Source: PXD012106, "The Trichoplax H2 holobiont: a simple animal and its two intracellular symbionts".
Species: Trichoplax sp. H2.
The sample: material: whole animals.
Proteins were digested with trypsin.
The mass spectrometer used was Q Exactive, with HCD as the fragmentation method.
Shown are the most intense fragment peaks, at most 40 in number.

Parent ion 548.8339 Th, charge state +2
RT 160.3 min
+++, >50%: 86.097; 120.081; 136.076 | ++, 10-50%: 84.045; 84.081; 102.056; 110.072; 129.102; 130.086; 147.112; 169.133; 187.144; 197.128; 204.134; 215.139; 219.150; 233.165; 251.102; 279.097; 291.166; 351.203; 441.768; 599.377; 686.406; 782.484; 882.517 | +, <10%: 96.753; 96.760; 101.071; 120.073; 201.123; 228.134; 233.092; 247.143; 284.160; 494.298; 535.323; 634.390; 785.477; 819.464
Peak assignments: y1 +K at 147.112, y5 at 599.377, y6 +S at 686.406, y7 +V at 785.477, y8 2+ +P at 441.768, b2 +LT at 215.139, y1-H2O at 129.102, y1-NH3 at 130.086, b2-H2O at 197.128, a2 at 187.144, internal PVS at 284.160, internal PVSPI at 494.298, immonium E-H2O at 84.045, immonium K-NH3 at 84.081, immonium L/I at 86.097, immonium E at 102.056
Match: LTPVSPIIEK [firm]
Modified residues: none | Calculated monoisotopic mass: 1095.6540 Da | Intensity explained: 46% | Backbone bonds with an ion: 5 of 9 | Protein: Trafficking protein particle complex subunit 13 (TRIADDRAFT_58871, B3S3W6) | Stretches of unproven order: L1-T2, P6-E9